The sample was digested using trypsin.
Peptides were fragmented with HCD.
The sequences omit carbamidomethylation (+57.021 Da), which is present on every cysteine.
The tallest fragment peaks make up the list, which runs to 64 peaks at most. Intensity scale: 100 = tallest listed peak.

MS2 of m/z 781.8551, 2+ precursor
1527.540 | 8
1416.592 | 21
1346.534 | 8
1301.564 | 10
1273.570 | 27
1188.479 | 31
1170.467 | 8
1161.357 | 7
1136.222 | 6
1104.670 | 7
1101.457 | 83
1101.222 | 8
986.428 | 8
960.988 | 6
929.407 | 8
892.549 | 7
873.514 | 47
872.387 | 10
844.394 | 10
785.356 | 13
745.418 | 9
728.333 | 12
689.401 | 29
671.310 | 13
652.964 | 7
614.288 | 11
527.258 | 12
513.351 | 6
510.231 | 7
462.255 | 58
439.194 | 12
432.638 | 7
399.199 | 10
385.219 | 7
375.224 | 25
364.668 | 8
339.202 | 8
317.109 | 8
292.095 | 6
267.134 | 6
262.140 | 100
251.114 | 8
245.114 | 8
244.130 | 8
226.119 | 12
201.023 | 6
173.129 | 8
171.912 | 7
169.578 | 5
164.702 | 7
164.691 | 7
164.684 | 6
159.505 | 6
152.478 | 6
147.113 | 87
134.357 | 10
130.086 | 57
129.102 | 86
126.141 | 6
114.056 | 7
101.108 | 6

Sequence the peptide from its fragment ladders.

Neutral precursor mass: 1561.696 Da, from m/z 781.8551 at charge 2+.

From the C-terminus, the y series, with water plus one proton (19.018) as its origin:
y1 147.113: +128.095 = K
y2 262.140: +115.027 = D
y3 375.224: +113.084 = L/I
y4 462.255: +87.031 = S
What remains between the final y ion and the whole peptide (MH+)? 1100.45 = a gap of unknown composition

b ladder, read from the N-terminal end, beginning with a proton (1.007):
b1 114.056: +113.049 = A with the terminal +42.01
b3 399.199: +285.143 = possibly E + R, or V + W
b? 527.258: +128.059 = possibly Q, or A + G
b? 614.288: +87.030 = S
b? 671.310: +57.022 = G
b? 728.333: +57.023 = G
b? 785.356: +57.023 = G
b? 872.387: +87.031 = S
b? 929.407: +57.020 = G
b? 986.428: +57.021 = G
b? 1101.457: +115.029 = D
b? 1188.479: +87.022 = S
b? 1301.564: +113.085 = L/I
b? 1416.592: +115.028 = D
Taking water and the last b ion from MH+ leaves 128.10 = K

The steps fix [Acetyl]-A(285.143 Da)(128.059 Da)SGGGSGGDSLDK, where a mass stands for residues that they leave open. Each L may be isoleucine.

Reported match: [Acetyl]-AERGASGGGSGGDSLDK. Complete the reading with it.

- ER: calculated 285.144, observed 285.143
- GA: calculated 128.059, observed 128.059
Calculated mass 1561.697 Da; observed 1561.696 Da.

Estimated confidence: secure, 99%
Peak annotations: 262.140 y2; 147.113 y1; 129.102 y1-18; 1101.457 b13; 462.255 y4; 130.086 y1-17; 1188.479 b14; 1273.570 a15; 375.224 y3; 1416.592 b16; 671.310 b7; 785.356 b9; 439.194 b4-17; 527.258 b5; 728.333 b8; 614.288 b6; 399.199 b3; 872.387 b10; 1301.564 b15; 844.394 a10; 245.114 y2-17; 244.130 y2-18; 317.109 int. SGGD; 364.668 b8^2; 1170.467 b14-18; 986.428 b12; 929.407 b11; 510.231 b5-17; 114.056 b1; 101.108 imm(K)